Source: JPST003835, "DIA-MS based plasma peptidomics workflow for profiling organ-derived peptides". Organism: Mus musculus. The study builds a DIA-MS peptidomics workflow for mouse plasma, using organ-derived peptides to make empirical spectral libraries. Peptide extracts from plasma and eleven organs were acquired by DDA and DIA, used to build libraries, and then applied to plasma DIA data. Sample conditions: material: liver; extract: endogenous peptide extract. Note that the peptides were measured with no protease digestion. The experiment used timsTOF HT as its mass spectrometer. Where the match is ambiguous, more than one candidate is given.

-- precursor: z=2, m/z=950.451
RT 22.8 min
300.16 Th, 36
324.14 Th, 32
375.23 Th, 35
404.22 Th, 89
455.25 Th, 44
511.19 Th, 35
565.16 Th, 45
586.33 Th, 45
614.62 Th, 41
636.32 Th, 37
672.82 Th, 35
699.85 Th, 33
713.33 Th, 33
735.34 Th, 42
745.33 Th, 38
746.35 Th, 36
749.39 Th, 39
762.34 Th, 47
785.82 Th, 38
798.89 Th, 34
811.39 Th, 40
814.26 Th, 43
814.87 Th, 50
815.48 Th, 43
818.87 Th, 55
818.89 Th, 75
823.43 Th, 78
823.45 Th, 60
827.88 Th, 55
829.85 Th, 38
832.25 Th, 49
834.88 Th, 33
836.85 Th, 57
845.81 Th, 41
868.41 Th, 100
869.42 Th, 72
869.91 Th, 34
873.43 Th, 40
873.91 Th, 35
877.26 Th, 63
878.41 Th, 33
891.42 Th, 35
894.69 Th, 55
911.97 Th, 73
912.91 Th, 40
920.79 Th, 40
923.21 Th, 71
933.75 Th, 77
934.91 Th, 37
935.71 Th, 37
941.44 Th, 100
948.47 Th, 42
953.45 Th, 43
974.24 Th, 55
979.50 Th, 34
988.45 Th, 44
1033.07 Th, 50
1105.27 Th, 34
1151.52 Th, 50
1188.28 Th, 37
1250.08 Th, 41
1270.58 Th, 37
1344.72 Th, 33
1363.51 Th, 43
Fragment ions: 404.22: y4 | 745.33: y7 +DPE | 873.43: y8 +K | 988.45: y9 +D | 1151.52: y10 +Y | 749.39: b8 | 1270.58: b12 | 827.88: b16++ | 891.42: y17-NH3++ | 818.89: b16-H2O++ | 868.41: b17-H2O++ | 941.44: precursor-H2O++
Rank 1: TGAVGSYIYDKDPEGTVQ
Estimated probability: 90%
Mods: none; Explained intensity: 23%; Bond coverage: 7 of 17; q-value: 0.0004; Species: Mus musculus